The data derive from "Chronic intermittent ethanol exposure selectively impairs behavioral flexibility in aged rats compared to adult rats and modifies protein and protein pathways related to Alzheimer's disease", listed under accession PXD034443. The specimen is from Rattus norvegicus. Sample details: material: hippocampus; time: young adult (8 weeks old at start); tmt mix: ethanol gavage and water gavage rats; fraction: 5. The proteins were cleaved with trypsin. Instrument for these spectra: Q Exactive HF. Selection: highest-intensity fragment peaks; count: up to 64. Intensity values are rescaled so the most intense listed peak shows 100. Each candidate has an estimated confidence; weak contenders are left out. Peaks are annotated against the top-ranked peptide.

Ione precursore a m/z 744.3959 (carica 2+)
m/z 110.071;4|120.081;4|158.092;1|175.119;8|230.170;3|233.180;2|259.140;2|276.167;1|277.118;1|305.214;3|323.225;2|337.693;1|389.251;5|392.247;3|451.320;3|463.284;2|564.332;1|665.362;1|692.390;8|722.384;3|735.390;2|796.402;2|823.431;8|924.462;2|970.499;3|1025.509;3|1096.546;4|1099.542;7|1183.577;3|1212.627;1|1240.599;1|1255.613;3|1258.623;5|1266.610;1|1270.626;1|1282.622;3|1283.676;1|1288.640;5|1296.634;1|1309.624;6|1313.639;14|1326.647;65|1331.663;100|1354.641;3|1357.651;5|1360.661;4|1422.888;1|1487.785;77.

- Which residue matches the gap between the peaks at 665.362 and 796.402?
  Gap 131.040: methionine (M), residue mass 131.040.

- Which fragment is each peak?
  175.119,y1
276.167,y2
389.251,y3
665.362,y5
796.402,y6
924.462,y7
1025.509,y8
1096.546,y9
392.247,b1
463.284,b2
564.332,b3
692.390,b4
823.431,b5
970.499,b6
1099.542,b7
1212.627,b8
158.092,y1-NH3
259.140,y2-NH3
735.390,p-H2O++
1487.785,p
120.081,imm(F)
305.214,tag ion

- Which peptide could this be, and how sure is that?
  * (+304.21)-SATQMFELTR: very strong

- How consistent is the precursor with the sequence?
  Expected m/z 744.3960; deviation -0.1 ppm.

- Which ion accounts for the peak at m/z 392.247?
  m/z: 392.247 | Ion: b1 | Description: the first residue (S), charge 1+

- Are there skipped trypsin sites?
  No.